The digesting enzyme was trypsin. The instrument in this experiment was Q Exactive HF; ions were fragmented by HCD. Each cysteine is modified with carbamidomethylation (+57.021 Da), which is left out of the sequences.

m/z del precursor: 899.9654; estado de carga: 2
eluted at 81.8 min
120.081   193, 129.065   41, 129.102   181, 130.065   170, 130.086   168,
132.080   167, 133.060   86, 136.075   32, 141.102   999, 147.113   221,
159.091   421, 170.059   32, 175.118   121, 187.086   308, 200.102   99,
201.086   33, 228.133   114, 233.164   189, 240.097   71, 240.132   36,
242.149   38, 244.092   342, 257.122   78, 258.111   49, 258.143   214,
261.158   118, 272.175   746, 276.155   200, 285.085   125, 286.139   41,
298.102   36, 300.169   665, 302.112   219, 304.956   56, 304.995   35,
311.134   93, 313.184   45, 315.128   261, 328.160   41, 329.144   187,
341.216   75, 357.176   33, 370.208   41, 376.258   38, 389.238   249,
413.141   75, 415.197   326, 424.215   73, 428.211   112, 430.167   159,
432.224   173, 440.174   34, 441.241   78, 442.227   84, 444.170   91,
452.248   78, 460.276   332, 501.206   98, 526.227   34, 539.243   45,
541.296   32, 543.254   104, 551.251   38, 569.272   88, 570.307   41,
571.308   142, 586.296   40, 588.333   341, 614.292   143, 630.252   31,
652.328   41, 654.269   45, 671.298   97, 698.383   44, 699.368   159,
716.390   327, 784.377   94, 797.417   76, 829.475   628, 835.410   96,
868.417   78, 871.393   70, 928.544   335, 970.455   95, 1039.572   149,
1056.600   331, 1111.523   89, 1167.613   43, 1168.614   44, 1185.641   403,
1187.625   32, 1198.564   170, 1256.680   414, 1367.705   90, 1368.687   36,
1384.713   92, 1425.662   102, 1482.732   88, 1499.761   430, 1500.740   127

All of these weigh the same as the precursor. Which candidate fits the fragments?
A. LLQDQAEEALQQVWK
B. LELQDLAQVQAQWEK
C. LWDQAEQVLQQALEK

Answer: C
Matching the b and y ions to the spectrum gives 2 for A, 2 for B and 18 for C.

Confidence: near certain
Labelled peaks: 147.113 y1, 276.155 y2, 389.238 y3, 460.276 y4, 588.333 y5, 716.390 y6, 829.475 y7, 928.544 y8, 1056.600 y9, 1185.641 y10, 1256.680 y11, 1499.761 y13, 300.169 b2, 415.197 b3, 543.254 b4, 614.292 b5, 871.393 b7, 970.455 b8, 129.102 y1-H2O, 130.086 y1-NH3, 258.143 y2-H2O, 571.308 y5-NH3, 698.383 y6-H2O, 699.368 y6-NH3, 1039.572 y9-NH3, 1168.614 y10-NH3, 1367.705 y12-NH3, 1482.732 y13-NH3, 526.227 b4-NH3, 272.175 a2, 586.296 a5, 200.102 int QA, 201.086 int AE, 228.133 int QV, 242.149 int LQ, 244.092 int DQ, 257.122 int QQ, 302.112 int WD, 311.134 int QAE-H2O, 313.184 int QAL, 315.128 int DQA, 328.160 int QQA, 329.144 int QAE, 341.216 int QVL, 357.176 int EQV, 370.208 int LQQ, 428.211 int AEQV, 430.167 int WDQ, 441.241 int LQQA, 442.227 int QALE, 444.170 int DQAE, 501.206 int WDQA, 159.091 imm W